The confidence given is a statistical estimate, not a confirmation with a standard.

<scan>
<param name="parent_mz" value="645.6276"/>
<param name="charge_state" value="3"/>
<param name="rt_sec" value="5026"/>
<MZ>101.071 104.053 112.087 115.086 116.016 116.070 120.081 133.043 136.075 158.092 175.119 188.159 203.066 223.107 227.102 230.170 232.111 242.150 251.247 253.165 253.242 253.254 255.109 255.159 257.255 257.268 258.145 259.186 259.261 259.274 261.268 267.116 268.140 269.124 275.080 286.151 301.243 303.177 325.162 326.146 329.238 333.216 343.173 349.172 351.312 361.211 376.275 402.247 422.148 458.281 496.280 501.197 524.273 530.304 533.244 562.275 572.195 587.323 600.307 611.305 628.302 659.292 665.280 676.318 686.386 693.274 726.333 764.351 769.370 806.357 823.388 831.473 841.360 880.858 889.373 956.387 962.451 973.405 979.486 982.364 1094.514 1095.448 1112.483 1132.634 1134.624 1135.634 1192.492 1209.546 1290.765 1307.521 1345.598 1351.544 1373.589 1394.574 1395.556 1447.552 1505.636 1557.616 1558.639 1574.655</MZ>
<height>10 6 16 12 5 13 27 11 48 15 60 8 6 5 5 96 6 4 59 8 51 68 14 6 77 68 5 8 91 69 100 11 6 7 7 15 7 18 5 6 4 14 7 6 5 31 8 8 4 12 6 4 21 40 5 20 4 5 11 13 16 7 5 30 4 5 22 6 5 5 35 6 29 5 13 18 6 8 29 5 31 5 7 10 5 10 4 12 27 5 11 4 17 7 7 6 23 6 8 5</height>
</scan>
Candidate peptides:
#1 (+229.16)-MYSDDDRFNC(+57.02)VQR	near certain
Elemental formula: C77[13C]4H124N23[15N]O27S2
Monoisotopic mass: 1933.8614 Da
Mass error: -0.2 ppm
Explained intensity: 40%
Backbone bonds with an ion: 12 of 12
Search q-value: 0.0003
Neutral mass: 1933.861 Da
Order not fixed by the main ion series: none
Fragment ions: 101.071 [imm Q]; 104.053 [imm M]; 112.087 [imm R-17]; 120.081 [imm F]; 133.043 [imm C(cam)]; 136.075 [imm Y]; 158.092 [y1-17]; 175.119 [y1]; 230.170 [cleaved tag]; 286.151 [y2-17]; 303.177 [y2]; 333.216 [a1]; 361.211 [b1]; 402.247 [y3]; 422.148 [int FNC(+57.02)]; 496.280 [a2]; 524.273 [b2]; 533.244 [int DRFN]; 562.275 [y4]; 611.305 [b3]; 659.292 [y5-17]; 676.318 [y5]; 726.333 [b4]; 806.357 [y6-17]; 823.388 [y6]; 841.360 [b5]; 956.387 [b6]; 979.486 [y7]; 1094.514 [y8]; 1112.483 [b7]; 1209.546 [y9]; 1345.598 [a9]; 1373.589 [b9]; 1394.574 [y11-17]; 1574.655 [y12]

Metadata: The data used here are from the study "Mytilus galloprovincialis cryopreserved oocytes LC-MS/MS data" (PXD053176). Sample: Mytilus galloprovincialis. Experimental condition: material: oocytes; multiplexed conditions: seawater control, DMSO 1.5 M, ethylene glycol 1.5 M, each cryoprotectant with flash freezing or monitored slow freezing; fraction: 3. The protease here was trypsin. Instrument for these spectra: LTQ Orbitrap Elite.